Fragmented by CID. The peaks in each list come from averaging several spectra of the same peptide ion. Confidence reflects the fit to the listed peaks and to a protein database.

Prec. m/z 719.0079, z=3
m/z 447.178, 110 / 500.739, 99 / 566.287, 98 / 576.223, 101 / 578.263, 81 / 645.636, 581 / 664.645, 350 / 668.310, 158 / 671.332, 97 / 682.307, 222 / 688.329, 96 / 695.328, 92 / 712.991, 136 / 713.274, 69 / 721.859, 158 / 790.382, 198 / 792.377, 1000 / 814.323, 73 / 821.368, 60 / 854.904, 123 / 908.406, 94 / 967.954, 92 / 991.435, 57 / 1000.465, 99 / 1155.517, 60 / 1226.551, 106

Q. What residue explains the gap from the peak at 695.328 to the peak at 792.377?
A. The spacing of 97.049 matches proline (P), whose residue mass is 97.053.

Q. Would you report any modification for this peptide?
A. No modification to report.

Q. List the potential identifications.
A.
1. YGPEEHTIVEAHPEVYER [0.99]

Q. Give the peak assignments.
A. 792.377 [y6], 645.636 [y16(3+)], 664.645 [y17(3+)], 682.307 [b12(2+)], 790.382 [y13(2+)], 721.859 [y12(2+)], 712.991 [prec-H2O(3+)], 854.904 [y14(2+)], 447.178 [b4], 1226.551 [b11], 576.223 [b5], 1000.465 [y8], 500.739 [y8(2+)], 566.287 [y4], 671.332 [y11(2+)], 967.954 [y16(2+)], 695.328 [y5], 578.263 [b10(2+)], 814.323 [b7], 713.274 [b6], 1155.517 [b10]